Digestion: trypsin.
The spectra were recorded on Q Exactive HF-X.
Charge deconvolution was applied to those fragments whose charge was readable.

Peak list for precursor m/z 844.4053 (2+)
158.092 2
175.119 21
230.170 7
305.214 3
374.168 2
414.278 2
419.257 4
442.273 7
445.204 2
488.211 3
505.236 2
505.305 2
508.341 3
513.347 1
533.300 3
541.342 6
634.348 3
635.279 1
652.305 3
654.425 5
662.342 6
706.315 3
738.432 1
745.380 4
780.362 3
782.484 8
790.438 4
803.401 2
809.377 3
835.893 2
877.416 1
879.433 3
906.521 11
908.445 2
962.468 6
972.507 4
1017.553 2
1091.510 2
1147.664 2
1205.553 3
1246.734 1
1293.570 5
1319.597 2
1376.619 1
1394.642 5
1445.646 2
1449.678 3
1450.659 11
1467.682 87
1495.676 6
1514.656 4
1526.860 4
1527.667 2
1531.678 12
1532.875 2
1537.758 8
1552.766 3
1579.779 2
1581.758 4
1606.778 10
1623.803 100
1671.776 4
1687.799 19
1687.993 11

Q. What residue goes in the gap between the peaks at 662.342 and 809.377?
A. Taking the difference yields 147.035, in agreement with methionine (M) with oxidation, residue mass 147.035.

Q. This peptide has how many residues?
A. Peptide length = 11 residues.

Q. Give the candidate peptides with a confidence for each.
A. [+304.2071]-NNEM[+15.9949]VQFNTDR (near certain)

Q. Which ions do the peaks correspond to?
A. 175.119 -> y1 +R, 505.236 -> y4 +NTD, 652.305 -> y5 +F, 780.362 -> y6 +Q, 879.433 -> y7 +V, 635.279 -> y10++ +NEM[+15.9949], 419.257 -> b1 +[+304.2071]-N, 533.300 -> b2 +N, 662.342 -> b3 +E, 809.377 -> b4 +M[+15.9949], 908.445 -> b5 +V, 158.092 -> y1-NH3, 374.168 -> y3-NH3, 488.211 -> y4-NH3, 962.468 -> y8-CH4SO, 1091.510 -> y9-CH4SO, 1205.553 -> y10-CH4SO, 745.380 -> b4-CH4SO, 972.507 -> b6-CH4SO, 1495.676 -> b10-H2O, 505.305 -> a2, 634.348 -> a3, 835.893 -> precursor-NH3++, 1687.799 -> precursor, 305.214 -> cleaved tag